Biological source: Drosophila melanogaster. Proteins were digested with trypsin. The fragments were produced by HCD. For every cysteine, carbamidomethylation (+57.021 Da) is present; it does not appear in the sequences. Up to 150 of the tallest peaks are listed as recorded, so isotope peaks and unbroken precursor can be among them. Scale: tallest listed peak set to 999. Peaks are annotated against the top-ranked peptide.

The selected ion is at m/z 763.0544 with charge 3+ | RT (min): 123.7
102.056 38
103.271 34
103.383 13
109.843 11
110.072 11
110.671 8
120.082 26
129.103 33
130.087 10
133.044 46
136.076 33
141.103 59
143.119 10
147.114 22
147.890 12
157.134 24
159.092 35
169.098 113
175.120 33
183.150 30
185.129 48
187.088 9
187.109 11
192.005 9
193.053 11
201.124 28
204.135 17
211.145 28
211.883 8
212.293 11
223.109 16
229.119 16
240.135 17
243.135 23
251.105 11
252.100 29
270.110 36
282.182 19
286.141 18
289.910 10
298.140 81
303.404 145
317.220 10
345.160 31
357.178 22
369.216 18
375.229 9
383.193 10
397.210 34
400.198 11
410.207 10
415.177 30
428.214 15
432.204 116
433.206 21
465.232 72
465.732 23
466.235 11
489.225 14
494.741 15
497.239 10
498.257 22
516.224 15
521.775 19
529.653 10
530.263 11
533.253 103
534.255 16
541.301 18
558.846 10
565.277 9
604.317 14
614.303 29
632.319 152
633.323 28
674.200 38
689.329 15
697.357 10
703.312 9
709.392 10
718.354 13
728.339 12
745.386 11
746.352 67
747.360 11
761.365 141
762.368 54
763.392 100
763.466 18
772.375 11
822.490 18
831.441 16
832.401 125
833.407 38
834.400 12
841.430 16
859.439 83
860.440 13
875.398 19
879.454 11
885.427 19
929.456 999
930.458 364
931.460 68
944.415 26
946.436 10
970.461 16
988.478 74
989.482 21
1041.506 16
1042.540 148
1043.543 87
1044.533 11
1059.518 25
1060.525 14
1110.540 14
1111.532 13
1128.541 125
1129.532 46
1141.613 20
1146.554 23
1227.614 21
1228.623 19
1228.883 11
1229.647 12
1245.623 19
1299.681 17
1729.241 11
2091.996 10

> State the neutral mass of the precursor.
That works out to 2286.141 Da: (m/z − 1.00728) × 3.

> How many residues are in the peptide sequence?
It contains 22 residues.

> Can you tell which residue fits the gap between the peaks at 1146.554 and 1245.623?
The distance between the peaks is 99.069, which fits the residue mass of valine (V), 99.068.

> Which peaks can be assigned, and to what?
y1 +R (175.12), y3 +PC (432.20), y4 +T (533.25), y6 +EV (761.37), y7 +A (832.40), y8 +P (929.46), y8^2+ (465.23), y9 +L (1042.54), y9^2+ (521.78), y10 +V (1141.61), y12 +AS (1299.68), b2 +LA (185.13), b3 +C (345.16), b7 (689.33), b8 +G (746.35), b9 +L (859.44), b10 +E (988.48), b11 +A (1059.52), b12 +S (1146.55), b13 +V (1245.62), y3-NH3 (415.18), y4-NH3 (516.22), b6-H2O (614.30), b8-H2O (728.34), b9-H2O (841.43), b11-H2O (1041.51), b12-H2O (1128.54), b13-H2O (1227.61), a2 (157.13), a8 (718.35), a9 (831.44), internal PA-CO (141.10), internal PA (169.10), internal LP-CO (183.15), internal SV (187.11), internal SL (201.12), internal LP (211.15), internal EV (229.12), internal LE (243.14), internal LPA (282.18), internal PAE (298.14), internal GGLE (357.18), internal PAEV (397.21), internal PAEVT (498.26), Imm-E (102.06), Imm-C(cam) (133.04), y3 isotope (433.21), y8^2+ isotope (465.73), y8^2+ 2nd isotope (466.24), y4 isotope (534.26), b8 isotope (747.36), y6 isotope (762.37), y7 isotope (833.41), b9 isotope (860.44), y8 isotope (930.46), y8 2nd isotope (931.46), b10 isotope (989.48), y9 isotope (1043.54), b11 isotope (1060.53), b13-H2O isotope (1228.62)

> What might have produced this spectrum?
LACSSLGGLEASVLPAEVTPCR, 0.99

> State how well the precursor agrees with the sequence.
With a calculated m/z of 763.0522, the error comes to +2.9 ppm.

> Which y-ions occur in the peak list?
y1, y3, y4, y6, y7, y8, y9, y10 and y12.